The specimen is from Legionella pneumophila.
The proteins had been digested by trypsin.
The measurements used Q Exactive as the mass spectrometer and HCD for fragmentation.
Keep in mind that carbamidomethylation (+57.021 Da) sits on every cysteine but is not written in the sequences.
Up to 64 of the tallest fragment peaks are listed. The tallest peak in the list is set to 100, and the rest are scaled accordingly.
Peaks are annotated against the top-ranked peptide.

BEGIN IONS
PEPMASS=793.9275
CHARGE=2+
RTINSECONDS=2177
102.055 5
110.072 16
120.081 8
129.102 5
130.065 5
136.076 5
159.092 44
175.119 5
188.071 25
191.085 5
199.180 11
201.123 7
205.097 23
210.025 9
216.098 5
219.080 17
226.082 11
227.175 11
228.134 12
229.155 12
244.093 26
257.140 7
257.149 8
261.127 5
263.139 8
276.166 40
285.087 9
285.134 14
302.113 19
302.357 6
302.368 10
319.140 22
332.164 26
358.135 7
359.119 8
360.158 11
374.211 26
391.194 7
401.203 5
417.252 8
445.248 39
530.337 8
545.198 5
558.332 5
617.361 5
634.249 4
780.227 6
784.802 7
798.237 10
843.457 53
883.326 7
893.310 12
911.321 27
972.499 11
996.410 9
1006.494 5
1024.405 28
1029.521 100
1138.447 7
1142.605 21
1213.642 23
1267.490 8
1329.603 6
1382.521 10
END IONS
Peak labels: imm E (102.055), y1 (175.119), a2 (199.180), b2 (227.175), y2 (276.166), int(LM[Oxidation]A) (332.164), b3 (374.211), y3 (391.194), a4 (417.252), b4 (445.248), a5 (530.337), b5 (558.332), y5 (617.361), y7 (843.457), y8 (972.499), y9 (1029.521), y10 (1142.605), y11 (1213.642)
Suggested sequence: LLM[Oxidation]AIGEPELIDTR
Reliability: secure
PTMs: oxidation on M3
Elemental formula: C69H119N17O23S
Calculated mass: 1585.8385 Da
Mass error: +1.2 ppm
Intensity explained: 43%
Backbone bonds with an ion: 10 of 13
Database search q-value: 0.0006
Measured neutral mass: 1585.840 Da
Order taken from the database: P8-E9